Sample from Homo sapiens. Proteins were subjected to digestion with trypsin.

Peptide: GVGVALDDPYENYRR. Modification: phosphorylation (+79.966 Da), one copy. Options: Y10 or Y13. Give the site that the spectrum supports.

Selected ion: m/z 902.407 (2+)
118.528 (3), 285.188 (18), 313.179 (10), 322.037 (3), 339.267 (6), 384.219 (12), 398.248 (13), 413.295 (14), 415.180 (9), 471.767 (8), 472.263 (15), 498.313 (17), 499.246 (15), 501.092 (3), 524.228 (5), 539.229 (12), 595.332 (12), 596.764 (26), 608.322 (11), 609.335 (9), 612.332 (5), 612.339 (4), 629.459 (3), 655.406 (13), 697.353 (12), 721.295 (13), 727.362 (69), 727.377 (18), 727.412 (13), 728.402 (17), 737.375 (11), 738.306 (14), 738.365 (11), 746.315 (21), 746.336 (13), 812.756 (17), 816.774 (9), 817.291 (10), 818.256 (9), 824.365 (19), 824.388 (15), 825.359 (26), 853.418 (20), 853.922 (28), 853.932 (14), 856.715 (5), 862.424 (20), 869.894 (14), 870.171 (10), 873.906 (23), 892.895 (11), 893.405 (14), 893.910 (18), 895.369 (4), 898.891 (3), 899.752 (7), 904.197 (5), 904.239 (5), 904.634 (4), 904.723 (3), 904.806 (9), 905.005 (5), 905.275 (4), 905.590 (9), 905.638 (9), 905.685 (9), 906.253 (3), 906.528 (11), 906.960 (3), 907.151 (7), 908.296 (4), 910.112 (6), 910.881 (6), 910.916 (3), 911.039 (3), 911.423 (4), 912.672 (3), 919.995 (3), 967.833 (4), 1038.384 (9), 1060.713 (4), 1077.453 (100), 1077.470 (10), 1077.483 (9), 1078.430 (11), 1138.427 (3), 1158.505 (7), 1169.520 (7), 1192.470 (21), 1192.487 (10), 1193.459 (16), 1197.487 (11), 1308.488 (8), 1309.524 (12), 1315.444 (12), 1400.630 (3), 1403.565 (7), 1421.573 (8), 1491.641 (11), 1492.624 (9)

The modified residue is Y10: GVGVALDDPY[Phospho]ENYRR. Y10, not Y13, is consistent with y4 at 608.322 and y5 at 737.375.

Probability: 0.90
Not ruled out: GVGVALDDPYENY[Phospho]RR - 0.10
Matched peaks for the leading candidate: {"y4": 608.322, "y5": 737.375, "y7": 1077.453, "y7++": 539.229, "y8": 1192.470, "y11": 1491.641, "y11++": 746.315, "y13++": 824.365, "y14++": 873.906, "b5": 384.219, "b7": 612.332, "b8": 727.362, "y10-NH3": 1403.565, "precursor-H3PO4++": 853.418, "precursor-H2O++": 893.405, "precursor-NH3++": 893.910, "ALDD internal": 415.180, "precursor-H3PO4++ isotope": 853.922}